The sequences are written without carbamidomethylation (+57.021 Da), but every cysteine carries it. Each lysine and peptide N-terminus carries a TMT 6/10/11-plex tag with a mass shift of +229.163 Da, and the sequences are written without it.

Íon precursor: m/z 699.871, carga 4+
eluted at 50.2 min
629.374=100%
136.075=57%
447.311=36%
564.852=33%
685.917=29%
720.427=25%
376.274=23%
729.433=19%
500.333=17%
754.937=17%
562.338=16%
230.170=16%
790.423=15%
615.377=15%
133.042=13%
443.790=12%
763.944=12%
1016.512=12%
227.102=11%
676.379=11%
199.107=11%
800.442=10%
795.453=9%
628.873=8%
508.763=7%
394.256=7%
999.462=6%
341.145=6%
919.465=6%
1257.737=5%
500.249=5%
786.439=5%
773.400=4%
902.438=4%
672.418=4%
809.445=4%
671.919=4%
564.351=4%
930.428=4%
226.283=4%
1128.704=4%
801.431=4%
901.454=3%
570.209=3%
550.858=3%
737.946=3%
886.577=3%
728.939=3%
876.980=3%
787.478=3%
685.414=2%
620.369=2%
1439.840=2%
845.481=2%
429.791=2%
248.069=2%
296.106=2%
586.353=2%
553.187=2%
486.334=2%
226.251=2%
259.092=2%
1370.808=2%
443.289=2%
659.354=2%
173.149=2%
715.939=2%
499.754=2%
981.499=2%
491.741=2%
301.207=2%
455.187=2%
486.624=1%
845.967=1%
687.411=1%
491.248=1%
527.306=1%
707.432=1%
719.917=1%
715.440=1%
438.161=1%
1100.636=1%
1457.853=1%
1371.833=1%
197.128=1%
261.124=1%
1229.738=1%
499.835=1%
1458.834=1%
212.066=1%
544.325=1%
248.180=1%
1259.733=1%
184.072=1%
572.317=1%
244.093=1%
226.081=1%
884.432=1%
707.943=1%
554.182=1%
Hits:
- AKEVLEEISCYPENNDAK 0.99
Mods: only the fixed ones
Bonds covered: 16 of 17
Protein: Peripheral plasma membrane protein CASK (CASK, O14936)
Residues: 409-426
Taxon: Homo sapiens
Order not shown by the fragments: K2-E3
Ion assignments:
133.04  immonium C(cam)
136.08  immonium Y
199.11  PE-CO internal
226.08  EN-H2O internal
227.10  PE internal
230.17  intact tag
244.09  EN internal
248.07  SC internal
259.09  EE internal
261.12  YP internal
301.21  b1
341.15  PEN internal
376.27  y1
394.26  b3++
443.79  b4++
447.31  y2
455.19  PENN internal
499.75  y7-H2O++
500.25  y7-NH3++
500.33  b5++
508.76  y7++
544.33  y3-H2O
562.34  y3
564.85  b6++
570.21  PENND internal
620.37  b7-H2O++
629.37  b7++
659.35  y4-NH3
676.38  y4
685.92  b8++
720.43  b9-H2O++
729.43  b9++
773.40  y5-NH3
790.42  y5
800.44  b10-H2O++
809.45  b10++
886.58  b4
901.45  y6-H2O
902.44  y6-NH3
919.47  y6
1016.51  y7
1128.70  b6
1229.74  a7
1257.74  b7
1439.84  b9-H2O
1457.85  b9

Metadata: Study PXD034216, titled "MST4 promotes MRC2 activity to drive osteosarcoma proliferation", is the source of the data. Source species: Homo sapiens. The sample: strain: SaOS-2; material: osteosarcoma cells; tmt mix: MST4 overexpression and empty vector control, three replicates each. Proteins were digested with trypsin. The peptide ions were fragmented by HCD; the mass spectrometer was Orbitrap Fusion.